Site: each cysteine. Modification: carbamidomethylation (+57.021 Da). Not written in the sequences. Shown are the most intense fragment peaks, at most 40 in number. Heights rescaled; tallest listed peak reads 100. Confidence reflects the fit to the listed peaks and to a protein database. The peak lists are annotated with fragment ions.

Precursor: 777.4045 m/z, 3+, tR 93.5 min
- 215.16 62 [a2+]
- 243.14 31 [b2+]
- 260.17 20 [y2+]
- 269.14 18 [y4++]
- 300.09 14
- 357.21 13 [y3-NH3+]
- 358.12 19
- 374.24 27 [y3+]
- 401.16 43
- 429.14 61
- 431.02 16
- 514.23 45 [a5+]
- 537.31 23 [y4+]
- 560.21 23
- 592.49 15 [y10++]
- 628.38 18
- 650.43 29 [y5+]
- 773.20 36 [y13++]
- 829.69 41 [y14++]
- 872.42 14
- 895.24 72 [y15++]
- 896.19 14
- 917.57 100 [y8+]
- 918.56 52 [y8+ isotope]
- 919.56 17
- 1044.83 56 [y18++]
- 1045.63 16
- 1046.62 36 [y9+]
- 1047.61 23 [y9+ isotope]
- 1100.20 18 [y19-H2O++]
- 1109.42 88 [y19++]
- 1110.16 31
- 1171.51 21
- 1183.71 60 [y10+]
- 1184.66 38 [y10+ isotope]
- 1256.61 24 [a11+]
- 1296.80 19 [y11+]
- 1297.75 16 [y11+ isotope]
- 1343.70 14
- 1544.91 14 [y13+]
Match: IED(-18.01)MAMLTFLHEPAVLYNLK [fair, 75%]; anything else [speculative, 25%]
Measured neutral mass: 2329.192 Da

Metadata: Sample organism: Homo sapiens. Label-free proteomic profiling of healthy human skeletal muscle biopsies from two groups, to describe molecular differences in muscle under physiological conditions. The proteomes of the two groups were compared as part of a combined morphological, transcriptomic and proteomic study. Recorded for this sample: material: skeletal muscle biopsy; clinical group: healthy (no neuromuscular disorder); extract: whole tissue protein lysate, tryptic digest. Enzyme used for proteolysis: trypsin. Acquisition: HCD on Orbitrap Fusion Lumos. Fragment tolerance: 0.5 m/z.